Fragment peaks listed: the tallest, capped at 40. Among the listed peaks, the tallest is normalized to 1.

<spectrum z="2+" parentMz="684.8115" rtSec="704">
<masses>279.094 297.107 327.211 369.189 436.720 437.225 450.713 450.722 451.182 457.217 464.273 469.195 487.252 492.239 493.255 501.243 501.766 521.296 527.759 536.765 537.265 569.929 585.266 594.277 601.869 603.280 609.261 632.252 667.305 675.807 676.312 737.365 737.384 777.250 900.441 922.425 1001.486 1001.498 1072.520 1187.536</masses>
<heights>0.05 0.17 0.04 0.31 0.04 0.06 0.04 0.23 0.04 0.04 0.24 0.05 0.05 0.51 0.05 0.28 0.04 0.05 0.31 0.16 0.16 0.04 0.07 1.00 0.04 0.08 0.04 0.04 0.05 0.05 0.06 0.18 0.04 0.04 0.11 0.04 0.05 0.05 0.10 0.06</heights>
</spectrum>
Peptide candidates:
- RGLHGTDYTADY [0.99]
Mods: none
Theoretical neutral mass: 1367.6106 Da
Share of listed intensity explained: 86%
Bond coverage: 8 of 11
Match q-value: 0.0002
Protein: Importin-13 (Ipo13, Q8K0C1)
Protein positions: 952-963
Taxon: Mus musculus
Order taken from the database: R1-L3, T6-D7
Fragment annotation: 594.277 = b11++; 492.239 = b9-H2O++; 527.759 = b10-H2O++; 369.189 = b7++; 501.243 = b9++; 464.273 = b4; 450.722 = b8++; 737.365 = b7; 297.107 = y2; 537.265 = b10++ iso1; 536.765 = b10++; 900.441 = b8; 1072.520 = b10; 585.266 = b11-H2O++; 676.312 = parent-NH3++; 1187.536 = b11; 469.195 = y4; 675.807 = parent-H2O++; 1001.486 = b9; 279.094 = y2-H2O; 521.296 = b5; 327.211 = b3; 632.252 = y5; 451.182 = y4-H2O

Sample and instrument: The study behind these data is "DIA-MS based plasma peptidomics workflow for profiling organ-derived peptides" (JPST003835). Organism of origin: Mus musculus. Sample details: material: cerebellum; extract: endogenous peptide extract. Keep in mind that nobody digested this sample with a protease before measuring it. Run on timsTOF HT.